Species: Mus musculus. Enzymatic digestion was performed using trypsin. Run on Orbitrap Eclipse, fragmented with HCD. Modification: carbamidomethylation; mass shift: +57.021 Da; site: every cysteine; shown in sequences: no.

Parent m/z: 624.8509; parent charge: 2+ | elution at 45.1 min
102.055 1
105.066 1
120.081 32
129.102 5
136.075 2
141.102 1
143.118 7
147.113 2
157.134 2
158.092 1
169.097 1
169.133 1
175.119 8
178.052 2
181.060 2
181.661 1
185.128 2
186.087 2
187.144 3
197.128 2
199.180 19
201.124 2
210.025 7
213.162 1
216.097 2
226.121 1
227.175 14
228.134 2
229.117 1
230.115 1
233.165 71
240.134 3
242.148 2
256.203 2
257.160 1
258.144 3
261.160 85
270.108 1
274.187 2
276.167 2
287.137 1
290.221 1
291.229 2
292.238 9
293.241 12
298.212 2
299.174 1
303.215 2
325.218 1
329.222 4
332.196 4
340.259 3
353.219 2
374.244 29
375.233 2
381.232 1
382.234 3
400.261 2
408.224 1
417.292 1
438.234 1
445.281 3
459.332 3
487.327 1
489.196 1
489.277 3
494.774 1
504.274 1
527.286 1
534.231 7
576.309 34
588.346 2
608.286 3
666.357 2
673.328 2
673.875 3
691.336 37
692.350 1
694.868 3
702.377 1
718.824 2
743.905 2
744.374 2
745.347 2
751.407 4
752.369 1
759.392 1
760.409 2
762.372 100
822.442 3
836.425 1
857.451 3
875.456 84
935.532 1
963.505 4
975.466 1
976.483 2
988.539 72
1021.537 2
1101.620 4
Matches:
1. FLLLADSNTVR, 0.99
Modified residues: none
Elemental formula: C56H93N15O17
Mass error: -0.1 ppm
Bonds covered: 10 of 10
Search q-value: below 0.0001
Protein match: AMSH-like protease (Stambpl1, Q76N33)
Residues: 279-289
Measured neutral mass: 1247.687 Da
Peaks accounted for: [(120.081, "imm. F"), (157.134, "internal LA-CO"), (158.092, "y1-NH3+"), (175.119, "y1+"), (185.128, "internal LA"), (199.180, "internal LL-CO"), (201.124, "internal TV"), (216.097, "internal NT"), (227.175, "internal LL"), (233.165, "a2+"), (257.160, "y2-NH3+"), (261.160, "b2+"), (274.187, "y2+"), (298.212, "internal LLA"), (340.259, "internal LLL"), (374.244, "b3+"), (375.233, "y3+"), (438.234, "y8++"), (459.332, "a4+"), (487.327, "b4+"), (489.277, "y4+"), (494.774, "y9++"), (576.309, "y5+"), (673.328, "y6-H2O+"), (691.336, "y6+"), (745.347, "y7-NH3+"), (762.372, "y7+"), (875.456, "y8+"), (988.539, "y9+"), (1101.620, "y10+")]